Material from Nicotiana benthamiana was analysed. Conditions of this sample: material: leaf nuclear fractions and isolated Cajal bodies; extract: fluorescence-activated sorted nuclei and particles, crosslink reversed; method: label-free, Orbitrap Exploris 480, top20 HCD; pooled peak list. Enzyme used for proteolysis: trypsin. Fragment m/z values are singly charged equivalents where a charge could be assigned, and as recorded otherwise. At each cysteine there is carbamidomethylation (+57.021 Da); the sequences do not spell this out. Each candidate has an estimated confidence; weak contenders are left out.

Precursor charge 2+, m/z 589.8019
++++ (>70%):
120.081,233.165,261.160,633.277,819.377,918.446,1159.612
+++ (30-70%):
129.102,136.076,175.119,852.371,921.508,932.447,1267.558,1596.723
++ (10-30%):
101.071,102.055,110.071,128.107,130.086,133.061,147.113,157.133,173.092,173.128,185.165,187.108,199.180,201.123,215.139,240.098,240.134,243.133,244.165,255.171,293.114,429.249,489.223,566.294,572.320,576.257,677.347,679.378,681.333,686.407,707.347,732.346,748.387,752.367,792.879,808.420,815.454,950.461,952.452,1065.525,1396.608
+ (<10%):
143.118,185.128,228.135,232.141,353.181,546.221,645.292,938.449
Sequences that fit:
1. FLVSVGSGPCR [99%]
Molecular formula: C51H83N15O15S | Matched intensity: 38% | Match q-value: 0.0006 | Order taken from the database: F1-L2, G8-C10
Identified fragments: 120.081 (imm. F) | 175.119 (y1) | 233.165 (a2) | 261.160 (b2) | 429.249 (b4-H2O) | 489.223 (y4) | 576.257 (y5) | 633.277 (y6) | 732.346 (y7) | 819.377 (y8) | 918.446 (y9)